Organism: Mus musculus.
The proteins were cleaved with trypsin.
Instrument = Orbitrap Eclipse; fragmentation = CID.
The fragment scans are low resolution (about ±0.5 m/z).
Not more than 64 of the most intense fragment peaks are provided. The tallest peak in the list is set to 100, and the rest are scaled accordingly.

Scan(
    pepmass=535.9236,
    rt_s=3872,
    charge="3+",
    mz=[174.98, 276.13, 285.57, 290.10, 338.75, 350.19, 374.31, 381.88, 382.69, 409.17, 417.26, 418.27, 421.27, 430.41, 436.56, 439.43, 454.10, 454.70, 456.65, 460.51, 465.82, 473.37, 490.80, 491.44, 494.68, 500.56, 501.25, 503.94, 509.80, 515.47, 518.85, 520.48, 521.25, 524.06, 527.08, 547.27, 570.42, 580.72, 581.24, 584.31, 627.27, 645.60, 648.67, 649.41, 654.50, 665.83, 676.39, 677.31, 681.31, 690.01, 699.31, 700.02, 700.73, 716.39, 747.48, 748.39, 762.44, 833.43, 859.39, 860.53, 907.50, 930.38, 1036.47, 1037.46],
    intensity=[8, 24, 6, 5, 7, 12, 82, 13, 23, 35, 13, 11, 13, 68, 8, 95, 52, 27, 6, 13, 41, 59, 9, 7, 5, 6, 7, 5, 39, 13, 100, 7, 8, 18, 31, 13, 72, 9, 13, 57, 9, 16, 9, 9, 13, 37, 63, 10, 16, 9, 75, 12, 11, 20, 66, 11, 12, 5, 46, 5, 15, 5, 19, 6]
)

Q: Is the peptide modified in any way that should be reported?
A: Yes, a TMTpro tag on the N-terminus and carbamidomethylation on C5.

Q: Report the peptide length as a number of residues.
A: 10 residues.

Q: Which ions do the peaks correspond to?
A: 276.13 y2; 285.57 y4++; 338.75 b3++; 350.19 y5++; 421.27 y3-H2O or y6-H2O++; 430.41 y6++; 439.43 y3; 454.10 b5++; 456.65 y7-H2O++; 465.82 y7++; 509.80 b6-H2O++; 518.85 b6++; 521.25 y8-H2O++; 547.27 b2; 570.42 y4; 584.31 b7++; 665.83 b8++; 676.39 b3; 677.31 b3 13C; 681.31 y5-H2O; 699.31 y5; 716.39 b9++; 747.48 b4; 748.39 b4 13C; 859.39 y6; 860.53 y6 13C; 907.50 b5; 930.38 y7; 1036.47 b6; 1037.46 b6 13C

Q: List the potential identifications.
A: [TMTpro]-IEEAC[Carbamidomethyl]EMYTR
Estimated confidence: 99%
Alternatives: none in contention

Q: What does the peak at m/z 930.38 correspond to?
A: m/z: 930.38 | Ion: y7 | Description: the last 7 residues (ACEMYTR), charge 1+

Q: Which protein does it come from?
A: Beta-soluble NSF attachment protein (Napb, P28663), residues 38 to 47.

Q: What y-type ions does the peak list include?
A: y2, y3, y4, y5, y6 and y7.